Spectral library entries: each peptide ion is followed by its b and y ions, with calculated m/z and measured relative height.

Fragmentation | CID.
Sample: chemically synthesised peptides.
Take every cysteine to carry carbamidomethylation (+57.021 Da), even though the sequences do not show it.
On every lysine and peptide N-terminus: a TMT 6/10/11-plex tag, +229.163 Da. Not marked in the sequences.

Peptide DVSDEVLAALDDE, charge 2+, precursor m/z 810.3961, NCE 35
263.087/55 <y2+>; 345.197/18 <b1+>; 378.114/92 <y3+>; 444.266/55 <b2+>; 491.198/555 <y4+>; 531.298/37 <b3+>; 562.235/536 <y5+>; 633.273/315 <y6+>; 646.325/37 <b4+>; 746.357/518 <y7+>
775.367/92 <b5+>; 845.425/55 <y8+>; 874.436/425 <b6+>; 974.468/37 <y9+>; 987.520/463 <b7+>; 1058.557/999 <b8+>; 1129.594/999 <b9+>; 1176.527/37 <y11+>; 1242.678/204 <b10+>; 1275.595/18 <y12+>
1357.705/55 <b11+>

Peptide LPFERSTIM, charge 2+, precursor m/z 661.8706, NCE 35
343.254/330 <b1+>; 436.763/80 <b5++>; 480.279/30 <b6++>; 490.747/20 <y8++>; 530.803/170 <b7++>; 587.375/300 <b3+>; 607.323/110 <y5+>; 716.418/110 <b4+>; 883.434/20 <y7+>; 980.487/999 <y8+>
1060.599/20 <b7+>

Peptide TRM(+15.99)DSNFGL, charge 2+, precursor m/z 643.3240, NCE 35
189.123/12 <y2+>; 331.218/48 <b1+>; 336.192/131 <y3+>; 375.194/999 <b4++>; 418.710/36 <b5++>; 450.235/36 <y4+>; 475.732/333 <b6++>; 478.219/12 <y8++>; 487.319/83 <b2+>; 537.267/262 <y5+>
549.266/738 <b7++>; 577.777/951 <b8++>; 652.294/24 <y6+>; 749.381/500 <b4+>; 799.329/12 <y7+>; 836.413/24 <b5+>; 950.456/107 <b6+>; 955.430/24 <y8+>; 1097.525/24 <b7+>; 1154.546/12 <b8+>

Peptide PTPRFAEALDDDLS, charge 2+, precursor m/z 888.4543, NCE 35
428.271/20 <b2+>; 514.790/60 <b7++>; 550.309/20 <b8++>; 606.851/50 <b9++>; 664.364/250 <b10++>; 681.424/10 <b4+>; 721.878/360 <b11++>; 779.391/999 <b12++>; 828.493/10 <b5+>; 835.933/220 <b13++>
1028.573/30 <b7+>; 1099.610/20 <b8+>; 1212.694/20 <b9+>; 1348.638/20 <y12+>; 1557.775/10 <b12+>

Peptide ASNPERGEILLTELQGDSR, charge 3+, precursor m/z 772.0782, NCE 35
262.151/310 <y2+>; 301.207/40 <b1+>; 377.178/30 <y3+>; 388.239/20 <b2+>; 434.199/20 <y4+>; 442.743/60 <b6++>; 471.254/20 <b7++>; 502.282/70 <b3+>; 509.762/10 <y9++>; 535.775/120 <b8++>
562.258/30 <y5+>; 592.317/70 <b9++>; 599.335/20 <b4+>; 648.859/150 <b10++>; 675.342/120 <y6+>; 687.367/20 <y12++>; 705.401/150 <b11++>; 715.878/10 <y13++>; 728.378/140 <b5+>; 755.925/90 <b12++>
793.928/90 <y14++>; 804.385/40 <y7+>; 820.446/330 <b13++>; 876.988/120 <b14++>; 884.479/20 <b6+>; 905.432/100 <y8+>; 906.976/50 <y16++>; 941.500/170 <b7+>; 963.998/10 <y17++>; 969.528/130 <b16++>
1007.514/40 <y18++>; 1018.516/170 <y9+>; 1027.042/999 <b17++>; 1070.543/70 <b8+>; 1131.600/40 <y10+>; 1183.627/30 <b9+>; 1244.684/40 <y11+>; 1296.711/40 <b10+>; 1409.795/50 <b11+>; 1430.749/20 <y13+>
1639.885/10 <b13+>; 1752.969/20 <b14+>

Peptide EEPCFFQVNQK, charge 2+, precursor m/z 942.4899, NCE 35
359.213/260 <b1+>; 376.276/140 <y1+>; 488.255/659 <b2+>; 504.334/110 <y2+>; 585.308/30 <b3+>; 618.377/410 <y3+>; 698.866/70 <y9++>; 717.446/310 <y4+>; 745.339/120 <b4+>; 763.387/10 <y10++>
845.504/220 <y5+>; 892.407/180 <b5+>; 992.573/270 <y6+>; 1039.476/200 <b6+>; 1139.641/170 <y7+>; 1167.534/270 <b7+>; 1266.603/220 <b8+>; 1299.672/40 <y8+>; 1380.646/140 <b9+>; 1396.724/999 <y9+>
1508.704/130 <b10+>; 1525.767/130 <y10+>

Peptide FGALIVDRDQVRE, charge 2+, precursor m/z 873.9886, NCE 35
377.239/50 <b1+>; 403.230/20 <y3+>; 434.260/50 <b2+>; 459.225/20 <y7++>; 505.297/140 <b3+>; 508.760/10 <y8++>; 531.289/420 <y4+>; 551.335/10 <b8++>; 608.848/70 <b9++>; 618.381/200 <b4+>
621.844/20 <y10++>; 646.315/100 <y5+>; 657.362/30 <y11++>; 672.877/50 <b10++>; 685.873/40 <y12++>; 722.411/80 <b11++>; 731.465/250 <b5+>; 800.462/629 <b12++>; 802.417/360 <y6+>; 830.534/190 <b6+>
917.444/20 <y7+>; 945.561/999 <b7+>; 1016.512/10 <y8+>; 1101.662/60 <b8+>; 1129.596/10 <y9+>; 1216.689/589 <b9+>; 1242.680/20 <y10+>; 1344.747/20 <b10+>; 1370.739/10 <y12+>; 1443.816/40 <b11+>

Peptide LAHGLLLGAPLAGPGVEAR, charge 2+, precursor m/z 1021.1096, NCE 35
343.254/170 <b1+>; 375.199/20 <y3+>; 414.291/280 <b2+>; 474.267/20 <y4+>; 531.289/30 <y5+>; 538.345/20 <b9++>; 551.350/270 <b3+>; 586.871/10 <b10++>; 608.372/280 <b4+>; 628.341/110 <y6+>
643.413/20 <b11++>; 678.932/30 <b12++>; 685.363/230 <y7+>; 707.443/10 <b13++>; 717.427/10 <y15++>; 721.456/529 <b5+>; 745.938/10 <y16++>; 756.400/160 <y8+>; 784.480/20 <b15++>; 814.468/50 <y17++>
834.540/649 <b6+>; 849.986/30 <y18++>; 869.484/50 <y9+>; 898.535/10 <b17++>; 934.054/30 <b18++>; 947.624/639 <b7+>; 966.537/969 <y10+>; 1004.645/260 <b8+>; 1037.574/240 <y11+>; 1075.682/589 <b9+>
1094.595/999 <y12+>; 1172.735/40 <b10+>; 1207.679/579 <y13+>; 1285.819/120 <b11+>; 1320.763/430 <y14+>; 1356.856/150 <b12+>; 1413.878/80 <b13+>; 1433.848/140 <y15+>; 1490.869/559 <y16+>; 1567.952/20 <b15+>
1627.928/310 <y17+>; 1667.021/40 <b16+>; 1698.965/220 <y18+>; 1796.063/120 <b17+>; 1867.100/60 <b18+>

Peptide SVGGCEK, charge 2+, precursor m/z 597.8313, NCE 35
317.202/460 <b1+>; 376.276/589 <y1+>; 390.200/10 <y5++>; 416.271/330 <b2+>; 439.734/20 <y6++>; 473.292/210 <b3+>; 505.318/150 <y2+>; 530.314/130 <b4+>; 665.349/130 <y3+>; 690.344/120 <b5+>
722.370/250 <y4+>; 779.392/999 <y5+>; 819.387/400 <b6+>; 878.460/509 <y6+>

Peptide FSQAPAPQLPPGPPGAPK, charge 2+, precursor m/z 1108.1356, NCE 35
376.276/20 <y1+>; 377.239/20 <b1+>; 464.271/30 <b2+>; 473.328/180 <y2+>; 523.813/30 <y9++>; 544.366/10 <y3+>; 592.329/120 <b3+>; 601.387/20 <y4+>; 663.366/250 <b4+>; 692.911/20 <y12++>
698.440/50 <y5+>; 760.419/20 <b5+>; 795.493/160 <y6+>; 812.475/10 <y15++>; 831.456/260 <b6+>; 852.514/260 <y7+>; 920.020/10 <y17++>; 949.567/130 <y8+>; 1046.620/999 <y9+>; 1056.568/240 <b8+>
1159.704/70 <y10+>; 1169.652/799 <b9+>; 1266.704/40 <b10+>; 1384.815/200 <y12+>; 1420.779/90 <b12+>; 1455.852/10 <y13+>; 1517.831/10 <b13+>; 1552.905/130 <y14+>; 1623.942/20 <y15+>; 1742.943/80 <b16+>

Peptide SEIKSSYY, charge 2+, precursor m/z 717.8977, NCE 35
317.202/135 <b1+>; 345.145/22 <y2+>; 446.245/505 <b2+>; 458.797/404 <b4++>; 502.313/337 <b5++>; 545.829/920 <b6++>; 559.329/146 <b3+>; 627.361/999 <b7++>; 876.466/326 <y5+>; 916.587/56 <b4+>
989.551/449 <y6+>; 1003.619/22 <b5+>; 1090.651/22 <b6+>; 1118.593/157 <y7+>

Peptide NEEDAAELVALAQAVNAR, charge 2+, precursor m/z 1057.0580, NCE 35
344.213/50 <b1+>; 360.199/20 <y3+>; 459.267/30 <y4+>; 473.256/160 <b2+>; 530.305/60 <y5+>; 602.298/180 <b3+>; 658.363/110 <y6+>; 698.899/20 <y14++>; 717.325/999 <b4+>; 729.400/290 <y7+>
788.362/230 <b5+>; 842.484/250 <y8+>; 859.399/210 <b6+>; 913.521/480 <y9+>; 988.442/470 <b7+>; 1012.590/310 <y10+>; 1101.526/380 <b8+>; 1125.674/340 <y11+>; 1200.595/360 <b9+>; 1254.716/240 <y12+>
1271.632/280 <b10+>; 1325.754/230 <y13+>; 1384.716/170 <b11+>; 1396.791/999 <y14+>; 1455.753/90 <b12+>; 1511.818/200 <y15+>; 1583.811/40 <b13+>; 1640.860/140 <y16+>; 1654.849/40 <b14+>; 1753.917/50 <b15+>
1769.903/80 <y17+>; 1867.960/20 <b16+>; 1938.997/40 <b17+>

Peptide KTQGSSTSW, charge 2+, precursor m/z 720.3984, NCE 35
205.097/10 <y1+>; 292.129/90 <y2+>; 437.282/130 <b4++>; 480.209/20 <y4+>; 480.798/270 <b5++>; 524.314/470 <b6++>; 567.241/20 <y5+>; 574.837/999 <b7++>; 587.428/320 <b1+>; 618.353/809 <b8++>
624.262/30 <y6+>; 688.476/340 <b2+>; 752.321/20 <y7+>; 816.534/130 <b3+>; 853.369/40 <y8+>; 873.556/70 <b4+>; 960.588/90 <b5+>; 1047.620/80 <b6+>; 1148.668/70 <b7+>; 1235.700/30 <b8+>

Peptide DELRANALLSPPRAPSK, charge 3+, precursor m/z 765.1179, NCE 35
345.197/229 <b1+>; 376.276/94 <y1+>; 442.779/10 <y6++>; 463.308/21 <y2+>; 464.756/31 <b6++>; 474.240/177 <b2+>; 491.306/135 <y7++>; 500.275/31 <b7++>; 534.822/62 <y8++>; 556.817/62 <b8++>
560.361/156 <y3+>; 587.324/42 <b3+>; 591.364/42 <y9++>; 613.359/94 <b9++>; 631.398/344 <y4+>; 647.906/104 <y10++>; 656.875/104 <b10++>; 683.424/229 <y11++>; 705.401/62 <b11++>; 740.446/94 <y12++>
743.425/999 <b4+>; 753.927/333 <b12++>; 775.964/94 <y13++>; 787.499/21 <y5+>; 814.462/42 <b5+>; 831.978/114 <b13++>; 854.015/94 <y14++>; 867.497/125 <b14++>; 884.552/31 <y6+>; 910.557/218 <y15++>
916.023/31 <b15++>; 928.505/31 <b6+>; 959.539/114 <b16++>; 975.078/104 <y16++>; 981.604/73 <y7+>; 1068.636/697 <y8+>; 1112.626/21 <b8+>; 1181.720/31 <y9+>; 1225.710/21 <b9+>; 1294.804/42 <y10+>
1312.742/62 <b10+>